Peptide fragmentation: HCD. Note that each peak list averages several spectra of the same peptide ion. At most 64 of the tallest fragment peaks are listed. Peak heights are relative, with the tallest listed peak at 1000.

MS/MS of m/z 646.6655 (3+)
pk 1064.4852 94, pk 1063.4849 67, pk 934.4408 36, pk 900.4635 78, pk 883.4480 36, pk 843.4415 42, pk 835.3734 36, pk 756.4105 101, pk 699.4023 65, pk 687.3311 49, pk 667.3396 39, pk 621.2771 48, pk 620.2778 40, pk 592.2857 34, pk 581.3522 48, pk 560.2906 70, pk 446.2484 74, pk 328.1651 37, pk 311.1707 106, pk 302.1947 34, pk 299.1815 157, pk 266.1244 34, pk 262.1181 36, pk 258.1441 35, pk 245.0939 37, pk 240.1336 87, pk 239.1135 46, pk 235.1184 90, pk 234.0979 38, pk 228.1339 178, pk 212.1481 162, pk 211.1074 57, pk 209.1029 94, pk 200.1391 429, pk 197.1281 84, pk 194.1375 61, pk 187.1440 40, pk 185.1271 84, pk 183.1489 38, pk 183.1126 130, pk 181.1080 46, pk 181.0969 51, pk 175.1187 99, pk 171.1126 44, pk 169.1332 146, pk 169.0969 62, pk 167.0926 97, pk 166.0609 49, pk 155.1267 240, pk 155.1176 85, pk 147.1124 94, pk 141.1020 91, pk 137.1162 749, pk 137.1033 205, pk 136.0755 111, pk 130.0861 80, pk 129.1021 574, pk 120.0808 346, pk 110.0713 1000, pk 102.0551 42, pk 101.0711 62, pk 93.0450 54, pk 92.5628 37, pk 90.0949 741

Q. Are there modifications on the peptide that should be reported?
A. Yes. Modification(s): a heavy SILAC label on K19.

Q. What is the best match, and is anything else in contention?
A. NLAHGGHLTHGSPVNFSGK[Label:13C(6)15N(2)]
Certainty: 99%

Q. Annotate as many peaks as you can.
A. immonium H = 110.0713; immonium F = 120.0808; y1-H2O = 137.1162; y1 = 155.1267; y2-H2O = 194.1375; a2 = 200.1391; b2-NH3 = 211.1074; y2 = 212.1481; b2 = 228.1339; AHG internal = 266.1244; PVN internal = 311.1707; y4 = 446.2484; y5 = 560.2906; b7 = 687.3311; y7 = 756.4105; y8 = 843.4415; b9-H2O = 883.4480; y9 = 900.4635

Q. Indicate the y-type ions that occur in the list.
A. y1, y2, y4, y5, y7, y8 and y9.

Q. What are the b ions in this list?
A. b2 and b7.

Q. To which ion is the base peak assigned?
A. The signal at m/z 110.0713 corresponds to immonium H, namely the immonium ion of histidine.

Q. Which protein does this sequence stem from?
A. Serine hydroxymethyltransferase (glyA, P0A825), residues 120 to 138.